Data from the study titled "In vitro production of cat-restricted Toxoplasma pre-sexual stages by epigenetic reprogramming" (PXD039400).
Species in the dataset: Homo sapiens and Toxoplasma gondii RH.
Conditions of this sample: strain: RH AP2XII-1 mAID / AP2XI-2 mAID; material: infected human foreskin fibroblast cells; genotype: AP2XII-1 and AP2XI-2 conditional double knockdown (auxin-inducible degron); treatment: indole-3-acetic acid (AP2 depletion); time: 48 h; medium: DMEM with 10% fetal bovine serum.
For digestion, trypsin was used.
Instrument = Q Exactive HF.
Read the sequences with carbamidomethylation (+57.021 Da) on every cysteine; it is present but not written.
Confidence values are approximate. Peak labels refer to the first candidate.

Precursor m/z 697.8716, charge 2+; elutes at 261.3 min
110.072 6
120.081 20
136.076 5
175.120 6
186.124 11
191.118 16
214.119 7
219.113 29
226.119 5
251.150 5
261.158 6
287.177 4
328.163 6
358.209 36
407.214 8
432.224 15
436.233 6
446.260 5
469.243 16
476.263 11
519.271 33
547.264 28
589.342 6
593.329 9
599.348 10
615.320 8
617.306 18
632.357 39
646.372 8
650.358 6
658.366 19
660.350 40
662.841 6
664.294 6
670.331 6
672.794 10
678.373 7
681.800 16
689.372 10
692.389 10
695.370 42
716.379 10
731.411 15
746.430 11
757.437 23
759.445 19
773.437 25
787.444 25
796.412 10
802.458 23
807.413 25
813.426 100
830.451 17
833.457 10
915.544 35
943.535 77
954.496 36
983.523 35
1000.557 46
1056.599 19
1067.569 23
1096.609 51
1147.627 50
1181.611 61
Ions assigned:
mz,ion
120.08,immonium F
186.12,a2
214.12,b2
328.16,b3
446.26,y4
469.24,y8-NH3++
593.33,y5
692.39,y6
807.41,y7
954.50,y8
1067.57,y9
1181.61,y10
Candidate: NVNLFDVFAVEK, 0.99
Chemical formula: C65H99N15O19; Cleavages seen: 7 of 11; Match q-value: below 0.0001; Residues the ladder does not order: N1-V2, A9-K12